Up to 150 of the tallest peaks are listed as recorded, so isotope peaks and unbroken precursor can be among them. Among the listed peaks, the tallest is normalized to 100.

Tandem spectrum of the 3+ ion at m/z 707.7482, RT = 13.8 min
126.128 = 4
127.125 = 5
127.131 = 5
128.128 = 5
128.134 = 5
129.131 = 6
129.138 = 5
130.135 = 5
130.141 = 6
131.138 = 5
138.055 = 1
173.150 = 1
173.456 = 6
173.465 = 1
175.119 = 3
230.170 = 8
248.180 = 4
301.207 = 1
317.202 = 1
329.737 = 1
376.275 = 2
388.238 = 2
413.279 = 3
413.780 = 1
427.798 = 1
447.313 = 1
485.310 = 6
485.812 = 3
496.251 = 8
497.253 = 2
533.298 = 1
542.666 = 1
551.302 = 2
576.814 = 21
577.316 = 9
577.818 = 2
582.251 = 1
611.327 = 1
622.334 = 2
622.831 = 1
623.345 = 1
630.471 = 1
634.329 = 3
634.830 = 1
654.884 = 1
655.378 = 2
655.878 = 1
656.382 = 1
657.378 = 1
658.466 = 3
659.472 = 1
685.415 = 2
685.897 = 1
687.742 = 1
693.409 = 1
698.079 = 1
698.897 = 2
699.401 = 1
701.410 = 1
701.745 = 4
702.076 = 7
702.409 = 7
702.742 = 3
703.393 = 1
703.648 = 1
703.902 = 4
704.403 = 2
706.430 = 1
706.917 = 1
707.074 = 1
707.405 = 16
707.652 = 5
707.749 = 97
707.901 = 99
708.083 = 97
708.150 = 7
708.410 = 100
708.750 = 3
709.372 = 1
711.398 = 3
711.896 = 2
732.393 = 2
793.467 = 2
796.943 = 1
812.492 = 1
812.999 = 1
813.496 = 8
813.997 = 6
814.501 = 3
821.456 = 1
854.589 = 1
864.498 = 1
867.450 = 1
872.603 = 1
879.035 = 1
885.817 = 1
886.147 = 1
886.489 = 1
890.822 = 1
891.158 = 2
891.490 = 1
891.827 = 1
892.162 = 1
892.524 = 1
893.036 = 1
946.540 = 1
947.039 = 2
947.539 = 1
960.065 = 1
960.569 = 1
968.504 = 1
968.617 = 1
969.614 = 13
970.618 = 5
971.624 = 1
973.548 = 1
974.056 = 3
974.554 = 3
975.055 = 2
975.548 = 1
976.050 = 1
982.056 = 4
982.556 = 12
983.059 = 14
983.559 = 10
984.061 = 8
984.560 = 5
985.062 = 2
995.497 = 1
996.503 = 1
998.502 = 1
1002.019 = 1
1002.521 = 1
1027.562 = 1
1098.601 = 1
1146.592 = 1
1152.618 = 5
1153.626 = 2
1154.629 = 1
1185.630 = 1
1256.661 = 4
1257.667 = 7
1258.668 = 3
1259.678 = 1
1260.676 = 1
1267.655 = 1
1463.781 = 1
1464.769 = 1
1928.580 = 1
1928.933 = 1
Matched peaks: 175.12 is y1; 496.25 is y4; 533.30 is y7++; 1152.62 is y8; 576.81 is y8++; 1267.66 is y9; 634.33 is y9++; 1463.78 is y11; 732.39 is y11++; 301.21 is b1; 658.47 is b2; 329.74 is b2++; 854.59 is b4; 427.80 is b4++; 969.61 is b5; 485.31 is b5++; 813.50 is b9++; 892.52 is b11++; 974.06 is b12++; 630.47 is a2; 701.75 is parent-H2O+++; 702.08 is parent-NH3+++; 707.75 is parent+++; 657.38 is internal N[Deamidated]SK[TMT6plex]P; 230.17 is tag ion; 126.13 is reporter ion; 127.13 is reporter ion; 127.13 is reporter ion; 128.13 is reporter ion; 128.13 is reporter ion; 129.13 is reporter ion; 129.14 is reporter ion; 130.14 is reporter ion; 130.14 is reporter ion; 131.14 is reporter ion; 485.81 is b5++ isotope; 497.25 is y4 isotope; 577.32 is y8++ isotope; 577.82 is y8++ 2nd isotope; 634.83 is y9++ isotope; 659.47 is b2 isotope; 702.41 is parent-NH3+++ isotope; 702.74 is parent-NH3+++ 2nd isotope; 708.08 is parent+++ isotope; 814.00 is b9++ isotope; 814.50 is b9++ 2nd isotope; 970.62 is b5 isotope; 971.62 is b5 2nd isotope; 974.55 is b12++ isotope; 975.06 is b12++ 2nd isotope; 975.55 is b12++ 3rd isotope; 1153.63 is y8 isotope; 1154.63 is y8 2nd isotope
Possible peptides:
1. [TMT6plex]-AK[TMT6plex]PVN[Deamidated]SK[TMT6plex]PDSAYR - 99%
Modified residues: a TMT 6/10/11-plex tag on the N-terminus, a TMT 6/10/11-plex tag on K2, deamidation on N5 and a TMT 6/10/11-plex tag on K7 | Chemical formula: C86[13C]12H160N21[15N]3O27 | Error: +1.4 ppm | Explained intensity: 50% | Bond coverage: 8 of 12 | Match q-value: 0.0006 | Protein's organism: Homo sapiens | Measured neutral mass: 2120.223 Da

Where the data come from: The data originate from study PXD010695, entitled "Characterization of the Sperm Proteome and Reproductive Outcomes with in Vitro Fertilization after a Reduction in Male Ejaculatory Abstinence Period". Sample origin: Homo sapiens. Sample conditions: material: sperm from semen; clinical group: normal. Enzyme used for proteolysis: trypsin. Run on Orbitrap Fusion, fragmented with HCD.